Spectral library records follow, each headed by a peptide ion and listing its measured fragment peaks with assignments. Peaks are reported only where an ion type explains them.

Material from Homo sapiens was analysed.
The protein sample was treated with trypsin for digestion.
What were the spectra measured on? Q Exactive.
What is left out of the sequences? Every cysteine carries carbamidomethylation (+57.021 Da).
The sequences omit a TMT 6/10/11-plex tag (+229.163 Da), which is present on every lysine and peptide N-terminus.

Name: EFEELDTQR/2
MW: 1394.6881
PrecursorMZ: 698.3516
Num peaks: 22
112.087 12 immonium R-NH3
120.080 18 immonium F
158.092 16 y1-NH3
175.119 70 y1
230.170 100 cleaved tag
286.150 11 y2-NH3
303.177 10 y2
331.217 21 a1
359.212 42 b1
404.224 80 y3
406.160 8 int. FEE
478.286 8 a2
506.280 22 b2
607.326 13 a3
632.332 12 y5
635.322 38 b3
736.369 20 a4
761.375 8 y6
764.364 58 b4
877.450 9 b5
992.475 33 b6
1037.490 15 y8
Estimated confidence: very high, 99%

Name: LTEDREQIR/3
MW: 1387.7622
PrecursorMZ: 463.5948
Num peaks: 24
112.087 20 immonium R-NH3
158.092 35 y1-NH3
175.119 96 y1
230.170 100 cleaved tag
271.176 7 y2-NH3
288.202 10 y2
315.259 14 a1
343.253 32 b1
351.205 21 y5++
399.234 7 y3-NH3
408.719 12 y6++
416.261 18 y3
422.739 8 b5++
426.290 9 b2-H2O
444.301 22 b2
527.293 7 y4-H2O
545.302 21 y4
545.348 10 a3
551.289 6 b7++
573.342 17 b3
684.377 8 y5-NH3
688.370 15 b4
799.400 11 y6-NH3
1029.493 11 y8-NH3
Estimated confidence: very high, 99%